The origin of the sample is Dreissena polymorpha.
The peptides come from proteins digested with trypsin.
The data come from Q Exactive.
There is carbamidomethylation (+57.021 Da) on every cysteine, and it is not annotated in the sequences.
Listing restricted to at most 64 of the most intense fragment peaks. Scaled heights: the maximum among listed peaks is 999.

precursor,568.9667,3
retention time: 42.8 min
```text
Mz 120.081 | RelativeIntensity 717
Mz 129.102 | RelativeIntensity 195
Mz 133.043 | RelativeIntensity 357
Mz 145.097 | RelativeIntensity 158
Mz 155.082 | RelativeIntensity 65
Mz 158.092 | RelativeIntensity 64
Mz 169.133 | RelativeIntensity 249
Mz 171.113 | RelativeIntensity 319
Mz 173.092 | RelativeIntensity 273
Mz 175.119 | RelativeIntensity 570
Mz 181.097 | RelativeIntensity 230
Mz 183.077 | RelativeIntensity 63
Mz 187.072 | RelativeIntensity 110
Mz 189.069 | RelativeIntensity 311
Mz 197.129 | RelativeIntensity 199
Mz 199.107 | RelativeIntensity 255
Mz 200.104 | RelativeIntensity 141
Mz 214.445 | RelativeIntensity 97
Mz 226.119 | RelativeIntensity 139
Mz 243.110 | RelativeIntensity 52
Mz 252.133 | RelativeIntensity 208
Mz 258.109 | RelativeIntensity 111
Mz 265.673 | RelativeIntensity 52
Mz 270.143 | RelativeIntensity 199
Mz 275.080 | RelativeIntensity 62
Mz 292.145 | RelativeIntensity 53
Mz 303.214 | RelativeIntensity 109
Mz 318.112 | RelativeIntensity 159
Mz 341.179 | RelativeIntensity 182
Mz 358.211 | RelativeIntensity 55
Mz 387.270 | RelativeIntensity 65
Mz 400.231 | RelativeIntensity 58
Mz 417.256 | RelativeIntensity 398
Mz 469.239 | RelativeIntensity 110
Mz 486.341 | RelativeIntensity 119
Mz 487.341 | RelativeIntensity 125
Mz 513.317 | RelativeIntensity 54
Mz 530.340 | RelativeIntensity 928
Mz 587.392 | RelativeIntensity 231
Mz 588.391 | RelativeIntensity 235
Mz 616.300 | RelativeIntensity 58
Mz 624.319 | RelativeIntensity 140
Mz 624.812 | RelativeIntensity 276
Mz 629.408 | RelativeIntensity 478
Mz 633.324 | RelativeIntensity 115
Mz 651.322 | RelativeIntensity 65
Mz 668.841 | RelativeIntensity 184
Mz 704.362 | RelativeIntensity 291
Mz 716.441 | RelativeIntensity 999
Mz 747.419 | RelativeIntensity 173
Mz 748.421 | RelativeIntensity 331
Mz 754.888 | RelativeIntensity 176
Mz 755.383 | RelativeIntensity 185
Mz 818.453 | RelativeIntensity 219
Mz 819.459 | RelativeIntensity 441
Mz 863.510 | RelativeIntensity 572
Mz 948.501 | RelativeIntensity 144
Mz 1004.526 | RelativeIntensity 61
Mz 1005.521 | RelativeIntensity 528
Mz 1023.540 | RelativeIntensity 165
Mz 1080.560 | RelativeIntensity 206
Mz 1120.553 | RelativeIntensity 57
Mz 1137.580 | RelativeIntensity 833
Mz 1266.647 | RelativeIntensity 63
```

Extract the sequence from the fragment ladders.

For precursor m/z 568.9667 and charge 3+: neutral mass 1703.878 Da.

Beginning at water plus a proton (19.018), read the y ions from the C-terminus:
y1 175.119: +156.101 = R
y2 303.214: +128.095 = K
y3 417.256: +114.042 = N
y4 530.340: +113.084 = L/I
y5 629.408: +99.068 = V
y6 716.441: +87.033 = S
y7 863.510: +147.069 = F
y8 1023.540: +160.030 = C(+57.02)
y9 1080.560: +57.020 = G
y10 1137.580: +57.020 = G
Between the last y ion and the whole peptide (MH+): 567.31 = unidentified residues

These singly charged ions give only part of the sequence: [gap 567.31]GGCFSVLNKR. I and L are not distinguished.

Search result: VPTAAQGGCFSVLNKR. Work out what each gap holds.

Gap 567.31 -> VPTAAQ (567.302)
The whole peptide comes to 1703.878 Da, against 1703.878 measured.

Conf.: 0.99
What each peak is: y1 at 175.119, y2 at 303.214, y3 at 417.256, y4 at 530.340, y4^2 at 265.673, y5 at 629.408, y6 at 716.441, y7 at 863.510, y8 at 1023.540, y9 at 1080.560, y10 at 1137.580, y11^2 at 633.324, y12^2 at 668.841, y13^2 at 704.362, y14^2 at 754.888, b2 at 197.129, y1-17 at 158.092, y3-17 at 400.231, y4-17 at 513.317, y8-18 at 1005.521, y10-17 at 1120.553, y11-18^2 at 624.319, y11-17^2 at 624.812, a2 at 169.133, internal TA-28 at 145.097, internal TA-18 at 155.082, internal PT-28 at 171.113, internal TA at 173.092, internal PT-18 at 181.097, internal PT at 199.107, internal AQ at 200.104, internal QGG at 243.110, internal PTA-18 at 252.133, internal PTA at 270.143, internal GGC at 275.080, internal PTAA at 341.179, internal PTAAQ at 469.239, imm(F) at 120.081, imm(C(cam)) at 133.043
Probably co-isolated: MGEACTVVLR [z=2] - b2 at 189.069, b3 at 318.112, y3 at 387.270, y4 at 486.341, y6 at 747.419, y7 at 818.453